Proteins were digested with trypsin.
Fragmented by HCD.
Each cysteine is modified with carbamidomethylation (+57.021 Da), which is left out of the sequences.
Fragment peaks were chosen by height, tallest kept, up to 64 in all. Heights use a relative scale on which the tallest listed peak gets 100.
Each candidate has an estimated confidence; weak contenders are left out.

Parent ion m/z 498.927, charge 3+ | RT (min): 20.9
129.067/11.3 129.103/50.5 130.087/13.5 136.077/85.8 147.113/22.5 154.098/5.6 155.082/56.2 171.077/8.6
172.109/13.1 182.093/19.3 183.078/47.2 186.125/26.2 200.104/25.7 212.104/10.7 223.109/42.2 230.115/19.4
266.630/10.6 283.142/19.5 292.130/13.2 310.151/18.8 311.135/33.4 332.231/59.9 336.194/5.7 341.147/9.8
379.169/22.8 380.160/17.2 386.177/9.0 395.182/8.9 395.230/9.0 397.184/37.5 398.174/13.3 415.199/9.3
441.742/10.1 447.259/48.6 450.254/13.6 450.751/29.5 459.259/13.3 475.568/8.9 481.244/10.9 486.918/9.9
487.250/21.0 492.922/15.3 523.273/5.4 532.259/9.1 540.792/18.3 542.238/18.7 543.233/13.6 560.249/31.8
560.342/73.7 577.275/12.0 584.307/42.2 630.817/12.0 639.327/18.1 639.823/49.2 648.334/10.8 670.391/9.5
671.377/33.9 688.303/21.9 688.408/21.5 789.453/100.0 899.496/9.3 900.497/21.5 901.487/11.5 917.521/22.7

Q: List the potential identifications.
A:
#1 QAQSYQTQLN[+0.9840]GKK	99%

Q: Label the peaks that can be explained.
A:
y7	789.453
imm. Y	136.077
y5	560.342
y3	332.231
y1-H2O	129.103
y11-NH3++	639.823
y4	447.259
b2-NH3	183.078
y10++	584.307
b4-H2O	397.184
y6-NH3	671.377
b3-NH3	311.135
b5-H2O	560.249
y8-NH3++	450.751
int(GK)	186.125
b2	200.104
y8	917.521
y1	147.113
b6-H2O	688.303
y6	688.408
int(QT)	230.115
b2-H2O	182.093
b3-H2O	310.151
y9++	540.792
y11-H2O++	639.327
prec-H2O+++	492.922
y8-H2O++	450.254
y1-NH3	130.087
y8++	459.259
b4-NH3	398.174
int(YQ)	292.130
a2	172.109
y11++	648.334
int(QT-H2O)	212.104
b4	415.199
y8-H2O	899.496
y7++	395.230
y6-NH3++	336.194

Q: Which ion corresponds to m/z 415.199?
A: At m/z 415.199 the ion is b4, which denotes the first 4 residues (QAQS), charge 1+.

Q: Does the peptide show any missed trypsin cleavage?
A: Missed cleavage count: 1; located after K12.

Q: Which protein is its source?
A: Deuterosome assembly protein 1 (DEUP1, Q05D60), residues 184 to 196.

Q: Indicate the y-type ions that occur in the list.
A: y1, y3, y4, y5, y6, y7, y8, y9, y10 and y11.